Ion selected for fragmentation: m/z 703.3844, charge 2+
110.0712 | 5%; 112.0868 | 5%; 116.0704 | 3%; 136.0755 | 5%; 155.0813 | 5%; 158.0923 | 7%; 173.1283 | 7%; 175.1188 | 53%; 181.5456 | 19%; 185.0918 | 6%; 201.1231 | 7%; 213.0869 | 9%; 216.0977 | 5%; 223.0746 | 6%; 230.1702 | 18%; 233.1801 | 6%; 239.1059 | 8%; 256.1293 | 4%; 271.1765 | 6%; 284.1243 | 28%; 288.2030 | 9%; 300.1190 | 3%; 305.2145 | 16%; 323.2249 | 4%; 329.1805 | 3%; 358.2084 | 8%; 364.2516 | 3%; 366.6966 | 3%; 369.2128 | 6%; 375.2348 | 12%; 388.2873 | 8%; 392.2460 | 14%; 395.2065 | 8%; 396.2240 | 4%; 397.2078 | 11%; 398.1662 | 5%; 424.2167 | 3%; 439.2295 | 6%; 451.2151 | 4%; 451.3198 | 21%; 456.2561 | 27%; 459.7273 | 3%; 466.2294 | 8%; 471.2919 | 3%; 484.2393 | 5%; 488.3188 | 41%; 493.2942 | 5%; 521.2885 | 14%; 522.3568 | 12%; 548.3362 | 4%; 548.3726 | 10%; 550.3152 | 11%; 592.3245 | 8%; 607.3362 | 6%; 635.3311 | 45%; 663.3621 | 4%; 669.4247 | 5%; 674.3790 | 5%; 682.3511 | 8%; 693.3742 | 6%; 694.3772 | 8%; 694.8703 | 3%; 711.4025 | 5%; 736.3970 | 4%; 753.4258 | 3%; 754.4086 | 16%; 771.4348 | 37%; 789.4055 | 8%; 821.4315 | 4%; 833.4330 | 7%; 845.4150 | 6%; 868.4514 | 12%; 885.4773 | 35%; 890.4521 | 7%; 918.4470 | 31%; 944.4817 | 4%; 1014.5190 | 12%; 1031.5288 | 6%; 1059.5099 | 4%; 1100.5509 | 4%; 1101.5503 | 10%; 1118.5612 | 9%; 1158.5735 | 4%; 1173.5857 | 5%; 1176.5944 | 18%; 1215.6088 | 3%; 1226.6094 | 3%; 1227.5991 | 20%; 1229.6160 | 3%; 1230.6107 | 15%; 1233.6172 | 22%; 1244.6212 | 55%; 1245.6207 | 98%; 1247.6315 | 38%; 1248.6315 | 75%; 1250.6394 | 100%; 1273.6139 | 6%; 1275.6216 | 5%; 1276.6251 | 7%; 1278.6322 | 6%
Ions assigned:
imm R-NH3 112.0868
y1-NH3+ 158.0923
y1+ 175.1188
y2-NH3+ 271.1765
int(PGE) 284.1243
y2+ 288.2030
intact tag 305.2145
y6-NH3++ 329.1805
y3-NH3+ 358.2084
a1+ 364.2516
y3+ 375.2348
b1+ 392.2460
int(PGEI) 397.2078
int(ENPG) 398.1662
y4-NH3+ 471.2919
int(PGEIS) 484.2393
y4+ 488.3188
a2+ 493.2942
b2+ 521.2885
a3+ 607.3362
b3+ 635.3311
y6+ 674.3790
p-H2O++ 694.3772
p-NH3++ 694.8703
y7-H2O+ 753.4258
y7-NH3+ 754.4086
y7+ 771.4348
b5+ 789.4055
y8-NH3+ 868.4514
y8+ 885.4773
a6+ 890.4521
b6+ 918.4470
y9+ 1014.5190
b7+ 1031.5288
b8-H2O+ 1100.5509
b8+ 1118.5612
Best match: [TMTpro]-SENPGEISLR - 0.99
PTMs: a TMTpro tag on the N-terminus | Calculated mass: 1404.7533 Da | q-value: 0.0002 | Protein match: Sorting nexin-18 (Snx18, Q91ZR2) | Order not fixed by the main ion series: none

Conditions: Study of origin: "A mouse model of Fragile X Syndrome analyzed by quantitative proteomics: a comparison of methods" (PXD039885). The material is from Mus musculus. Recorded for this sample: material: cerebellum; tmt mix: wild type and Fmr1 knockout. The digest was prepared with trypsin. Setup: Orbitrap Eclipse, HCD.